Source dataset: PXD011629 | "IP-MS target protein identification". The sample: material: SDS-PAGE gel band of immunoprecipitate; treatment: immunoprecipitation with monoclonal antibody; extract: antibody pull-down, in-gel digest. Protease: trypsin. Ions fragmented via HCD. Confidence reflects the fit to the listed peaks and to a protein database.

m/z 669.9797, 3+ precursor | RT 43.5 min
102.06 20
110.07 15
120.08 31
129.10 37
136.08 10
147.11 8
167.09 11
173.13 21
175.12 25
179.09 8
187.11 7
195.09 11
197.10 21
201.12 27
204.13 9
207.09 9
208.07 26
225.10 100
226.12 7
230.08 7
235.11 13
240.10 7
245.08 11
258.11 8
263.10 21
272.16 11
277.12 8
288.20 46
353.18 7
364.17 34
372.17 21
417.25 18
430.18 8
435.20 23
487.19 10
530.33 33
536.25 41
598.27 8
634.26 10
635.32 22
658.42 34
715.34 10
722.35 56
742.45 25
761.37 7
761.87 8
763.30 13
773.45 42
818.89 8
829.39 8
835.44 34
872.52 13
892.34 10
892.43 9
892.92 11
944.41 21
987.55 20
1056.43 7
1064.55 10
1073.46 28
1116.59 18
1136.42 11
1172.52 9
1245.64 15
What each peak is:
| m/z | ion |
|---|---|
| 102.06 | E immonium |
| 110.07 | H immonium |
| 120.08 | F immonium |
| 175.12 | y1 |
| 197.10 | a2 |
| 207.09 | b2-H2O |
| 225.10 | b2 |
| 235.11 | int FD-CO |
| 245.08 | int ED |
| 263.10 | int FD |
| 277.12 | int FE |
| 288.20 | y2 |
| 372.17 | b3 |
| 417.25 | y3 |
| 487.19 | b4 |
| 530.33 | y4 |
| 634.26 | b5 |
| 658.42 | y5 |
| 761.37 | y12++ |
| 761.87 | y12++ iso1 |
| 763.30 | b6 |
| 773.45 | y6 |
| 818.89 | y13++ |
| 872.52 | y7 |
| 987.55 | y8 |
| 1116.59 | y9 |
| 1136.42 | b9 |
| 1245.64 | y10 |
Possible sequences: {"SHFDFEEEDVDKLEIR": 0.99}
Formula: C88H130N22O32
Precursor mass error: -2.4 ppm
Bond coverage: 14 of 15
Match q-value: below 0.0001
Protein's organism: Homo sapiens
Measured neutral mass: 2006.917 Da
Order not shown by the fragments: S1-H2